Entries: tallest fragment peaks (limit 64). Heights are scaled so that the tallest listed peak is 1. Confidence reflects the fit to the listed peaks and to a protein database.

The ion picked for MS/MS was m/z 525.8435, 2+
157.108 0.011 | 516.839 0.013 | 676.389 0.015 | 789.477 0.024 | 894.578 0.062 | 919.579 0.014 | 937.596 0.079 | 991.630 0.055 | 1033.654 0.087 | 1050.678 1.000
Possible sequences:
* RPSVRPLLL, 90%
Calculated monoisotopic mass: 1049.6709 Da; Mass error: +1.4 ppm; Intensity explained: 83%; Cleavages seen: 2 of 8; Measured neutral mass: 1049.672 Da
Peak identities:
mz,ion
516.839,precursor-H2O++
676.389,b(6)-NH3
789.477,b(7)-NH3
894.578,y(8)
919.579,b(8)
1050.678,precursor

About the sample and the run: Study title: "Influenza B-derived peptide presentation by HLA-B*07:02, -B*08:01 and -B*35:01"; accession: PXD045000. The sample was taken from Homo sapiens. There was no protease digestion in this experiment. Instrument: Q Exactive.